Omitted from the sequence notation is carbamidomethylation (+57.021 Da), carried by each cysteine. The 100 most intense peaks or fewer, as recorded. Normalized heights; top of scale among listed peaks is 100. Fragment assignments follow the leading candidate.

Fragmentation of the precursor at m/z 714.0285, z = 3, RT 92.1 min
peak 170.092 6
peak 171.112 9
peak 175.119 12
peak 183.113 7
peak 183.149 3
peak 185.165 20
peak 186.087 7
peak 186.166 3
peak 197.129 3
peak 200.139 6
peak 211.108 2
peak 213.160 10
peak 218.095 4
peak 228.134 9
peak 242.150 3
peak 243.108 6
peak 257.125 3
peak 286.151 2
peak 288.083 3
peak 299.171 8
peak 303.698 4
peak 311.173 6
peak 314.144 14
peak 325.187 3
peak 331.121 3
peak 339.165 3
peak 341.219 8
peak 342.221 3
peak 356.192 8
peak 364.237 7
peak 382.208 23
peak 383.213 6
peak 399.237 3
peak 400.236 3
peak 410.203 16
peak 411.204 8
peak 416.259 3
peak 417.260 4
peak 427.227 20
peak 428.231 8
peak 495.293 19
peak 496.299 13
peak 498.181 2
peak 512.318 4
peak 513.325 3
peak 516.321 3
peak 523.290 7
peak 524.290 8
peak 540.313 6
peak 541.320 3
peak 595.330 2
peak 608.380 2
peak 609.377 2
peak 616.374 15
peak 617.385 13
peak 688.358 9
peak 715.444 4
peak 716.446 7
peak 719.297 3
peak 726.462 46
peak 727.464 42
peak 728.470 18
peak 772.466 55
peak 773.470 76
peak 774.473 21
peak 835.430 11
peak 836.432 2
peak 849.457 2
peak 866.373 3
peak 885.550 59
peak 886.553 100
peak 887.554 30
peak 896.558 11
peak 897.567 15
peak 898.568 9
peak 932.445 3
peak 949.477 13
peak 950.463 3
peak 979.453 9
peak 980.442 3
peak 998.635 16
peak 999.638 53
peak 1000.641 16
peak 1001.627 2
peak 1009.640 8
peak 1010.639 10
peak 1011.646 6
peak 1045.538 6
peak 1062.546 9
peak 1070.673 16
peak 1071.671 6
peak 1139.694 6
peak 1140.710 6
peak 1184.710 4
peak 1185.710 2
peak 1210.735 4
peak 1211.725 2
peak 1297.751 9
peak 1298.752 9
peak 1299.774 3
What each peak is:
688.358 y6
835.430 y7
949.477 y8
1062.546 y9
719.297 b6
866.373 b7
979.453 b8
200.139 y2-H2O
932.445 y8-NH3
1045.538 y9-NH3
218.095 a2
836.432 y7 iso1
Match: NMTKEDFLVLNFNQDLAK
Confidence in the match: 90%
Molecular formula: C95H150N24O30S
Error: -1.6 ppm
Matched intensity: 7%
Bond coverage: 7 of 17
Protein: UDP-N-acetylmuramoylalanine--D-glutamate ligase (murD, Q8DVE3)
Residues: 213-230
Protein's organism: Streptococcus mutans
Order taken from the database: N1-D6, N13-K18
Likely also present: LGANAILGVSIAVAR, 2+, precursor 712.93. Ions: b2 171.112, y1 175.119, b3 242.150, b4 356.192, y4 416.259, b5 427.227, b6 540.313, y6 616.374, y7 715.444, y8 772.466, y9 885.550, y10 998.635

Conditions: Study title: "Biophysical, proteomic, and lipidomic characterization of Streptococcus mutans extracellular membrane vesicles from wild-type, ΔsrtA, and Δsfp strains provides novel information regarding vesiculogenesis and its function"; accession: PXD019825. The biological material was derived from Streptococcus mutans serotype C. The sample: material: cytoplasmic membrane; medium: Terleckyj defined medium; genotype: sfp deletion. Proteolysis: trypsin. Spectra were acquired on Q Exactive HF.